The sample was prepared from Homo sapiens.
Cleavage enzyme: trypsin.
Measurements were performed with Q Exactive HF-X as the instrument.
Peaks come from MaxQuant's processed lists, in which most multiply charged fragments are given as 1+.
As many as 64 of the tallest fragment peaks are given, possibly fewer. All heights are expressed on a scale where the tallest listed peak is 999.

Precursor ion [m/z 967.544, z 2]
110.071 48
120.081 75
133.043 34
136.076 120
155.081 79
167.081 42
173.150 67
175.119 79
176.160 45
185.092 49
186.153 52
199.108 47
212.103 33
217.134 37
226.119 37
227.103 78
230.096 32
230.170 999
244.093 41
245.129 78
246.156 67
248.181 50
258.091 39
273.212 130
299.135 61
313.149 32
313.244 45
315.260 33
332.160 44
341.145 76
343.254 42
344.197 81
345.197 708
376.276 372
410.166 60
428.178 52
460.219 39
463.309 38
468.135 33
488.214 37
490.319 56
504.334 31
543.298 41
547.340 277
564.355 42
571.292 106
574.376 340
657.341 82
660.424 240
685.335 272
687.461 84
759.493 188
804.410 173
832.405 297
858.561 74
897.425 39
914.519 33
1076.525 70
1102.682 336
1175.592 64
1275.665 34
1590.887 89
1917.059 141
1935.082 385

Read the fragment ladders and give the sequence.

Precursor (2+) at m/z 967.544: neutral mass 1933.073 Da.

y series from the C-terminal end, starting value H2O + H+ (19.018):
y1 376.276: +357.258 = K(+229.16)
y2 490.319: +114.043 = N
y3 547.340: +57.021 = G
y4 660.424: +113.084 = L/I
y5 759.493: +99.069 = V
y6 858.561: +99.068 = V
y8 1102.682: +244.121 = maybe F + P, or L/I + M; order not shown
Subtract the last y ion from the whole peptide (MH+): 831.40 = a stretch of undetermined residues

We read the b series from the N-terminus, starting from a proton (1.007):
b1 345.197: +344.190 = D with the terminal +229.16
b3 571.292: +226.095 = maybe E + P; order not shown
b4 685.335: +114.043 = N
b5 832.405: +147.070 = F
b7 1076.525: +244.120 = maybe F + P, or L/I + M; order not shown
b8 1175.592: +99.067 = V

Partial sequence: [TMT6plex]-D<gap 226.095>NF<gap 244.120>VVLGNK[TMT6plex]. L stands for leucine or isoleucine, which have the same mass.

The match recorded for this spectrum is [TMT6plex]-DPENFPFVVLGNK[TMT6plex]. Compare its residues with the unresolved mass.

226.095 = PE (calculated 226.095)
244.120 = PF (calculated 244.121)
Peptide mass: 1933.071 Da (calculated).

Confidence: almost certain, 99%
Assigned peaks: y1 (376.276); y2 (490.319); y3 (547.340); y4 (660.424); y5 (759.493); y6 (858.561); y8 (1102.682); b1 (345.197); b3 (571.292); b4 (685.335); b5 (832.405); b7 (1076.525); b8 (1175.592); a3 (543.298); a4 (657.341); a5 (804.410); int(PE-CO) (199.108); int(FP-CO) (217.134); int(PE) (227.103); int(EN) (244.093); int(FP) (245.129); int(PEN) (341.145); int(PFV) (344.197); int(PENF) (488.214); immonium F (120.081); whole tag (230.170)